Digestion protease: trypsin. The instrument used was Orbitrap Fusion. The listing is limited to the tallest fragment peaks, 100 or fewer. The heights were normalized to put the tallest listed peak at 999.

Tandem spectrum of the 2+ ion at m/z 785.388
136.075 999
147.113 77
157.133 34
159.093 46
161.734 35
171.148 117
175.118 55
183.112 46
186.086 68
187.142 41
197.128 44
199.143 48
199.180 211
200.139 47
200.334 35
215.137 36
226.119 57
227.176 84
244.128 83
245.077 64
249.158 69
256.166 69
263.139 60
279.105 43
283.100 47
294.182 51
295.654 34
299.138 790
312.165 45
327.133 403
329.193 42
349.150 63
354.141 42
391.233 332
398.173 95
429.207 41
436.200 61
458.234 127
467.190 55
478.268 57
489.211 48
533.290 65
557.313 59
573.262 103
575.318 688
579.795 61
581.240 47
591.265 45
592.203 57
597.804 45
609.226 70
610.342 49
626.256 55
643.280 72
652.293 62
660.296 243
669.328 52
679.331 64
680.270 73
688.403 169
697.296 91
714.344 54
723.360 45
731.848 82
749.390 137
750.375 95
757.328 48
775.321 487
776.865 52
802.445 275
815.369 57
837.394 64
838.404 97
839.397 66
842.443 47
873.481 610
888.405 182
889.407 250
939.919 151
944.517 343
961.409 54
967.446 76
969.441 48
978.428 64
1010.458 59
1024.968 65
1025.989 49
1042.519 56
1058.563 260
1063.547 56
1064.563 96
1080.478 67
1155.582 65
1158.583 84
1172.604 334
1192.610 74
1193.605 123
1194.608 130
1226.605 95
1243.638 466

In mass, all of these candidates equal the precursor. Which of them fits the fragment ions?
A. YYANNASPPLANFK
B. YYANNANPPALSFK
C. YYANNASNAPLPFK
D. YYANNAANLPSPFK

Best fit: D

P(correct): 0.99
Assigned peaks:
m/z 136.075: imm(Y)
m/z 147.113: y1
m/z 186.086: internal-AN
m/z 294.182: y2
m/z 299.138: a2
m/z 327.133: b2
m/z 349.150: internal-YAN
m/z 391.233: y3
m/z 398.173: b3
m/z 478.268: y4
m/z 557.313: y5-H2O
m/z 575.318: y5
m/z 609.226: b5-NH3
m/z 626.256: b5
m/z 680.270: b6-NH3
m/z 688.403: y6
m/z 697.296: b6
m/z 776.865: precursor-NH3++
m/z 802.445: y7
m/z 873.481: y8
m/z 944.517: y9
m/z 978.428: b9-NH3
m/z 1058.563: y10
m/z 1155.582: y11-NH3
m/z 1172.604: y11
m/z 1226.605: y12-NH3
m/z 1243.638: y12